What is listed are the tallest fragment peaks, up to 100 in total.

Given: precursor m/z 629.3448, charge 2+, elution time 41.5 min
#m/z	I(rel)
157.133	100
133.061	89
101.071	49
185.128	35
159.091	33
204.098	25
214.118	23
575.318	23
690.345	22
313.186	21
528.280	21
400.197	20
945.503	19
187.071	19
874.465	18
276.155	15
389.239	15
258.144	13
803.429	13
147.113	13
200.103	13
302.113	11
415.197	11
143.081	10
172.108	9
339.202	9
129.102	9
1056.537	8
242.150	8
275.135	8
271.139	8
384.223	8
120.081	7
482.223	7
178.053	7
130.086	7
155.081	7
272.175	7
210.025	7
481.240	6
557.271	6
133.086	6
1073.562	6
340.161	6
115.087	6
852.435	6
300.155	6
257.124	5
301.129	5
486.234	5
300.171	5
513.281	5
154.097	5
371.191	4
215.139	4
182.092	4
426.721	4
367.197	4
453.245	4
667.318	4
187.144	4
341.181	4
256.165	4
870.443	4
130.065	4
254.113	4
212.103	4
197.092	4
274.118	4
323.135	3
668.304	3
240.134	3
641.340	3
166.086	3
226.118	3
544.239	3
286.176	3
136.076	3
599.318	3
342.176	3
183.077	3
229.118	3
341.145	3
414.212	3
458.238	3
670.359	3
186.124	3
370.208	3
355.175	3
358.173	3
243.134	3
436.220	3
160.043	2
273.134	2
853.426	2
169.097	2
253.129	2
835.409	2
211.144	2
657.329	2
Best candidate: AIQAAIDWLEK (confident)
PTMs: none
Chemical formula: C58H92N14O17
Intensity explained: 59%
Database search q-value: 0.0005
Measured neutral mass: 1256.675 Da
Stretches of unproven order: A1-I2
Explained peaks: {"imm(Q)": 101.071, "internal AA-CO": 115.087, "y1-H2O": 129.102, "y1-NH3": 130.086, "internal AA": 143.081, "y1": 147.113, "a2": 157.133, "imm(W)": 159.091, "internal QA-CO": 172.108, "b2": 185.128, "internal QA": 200.103, "internal LE-CO": 215.139, "internal ID": 229.118, "internal IQ": 242.150, "internal LE": 243.134, "internal AAI": 256.165, "y2-H2O": 258.144, "internal QAA": 271.139, "internal WL-CO": 272.175, "internal DW-CO": 274.118, "y2": 276.155, "internal AID": 300.155, "internal WL": 300.171, "internal DW": 302.113, "b3": 313.186, "b4-NH3": 367.197, "internal AAID": 371.191, "b4": 384.223, "y3": 389.239, "internal IDW": 415.197, "internal AIDW": 486.234, "y9-H2O++": 528.280, "internal DWLE": 544.239, "y4": 575.318, "y5": 690.345, "y6": 803.429, "y7": 874.465, "y8": 945.503, "y9-NH3": 1056.537, "y9": 1073.562}

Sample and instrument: This sample is of Macrostomum lignano origin. Sample conditions: strain: DV1; material: adhesive footprints. Digestion of the proteins employed trypsin. Spectra from Q Exactive, fragmentation method HCD.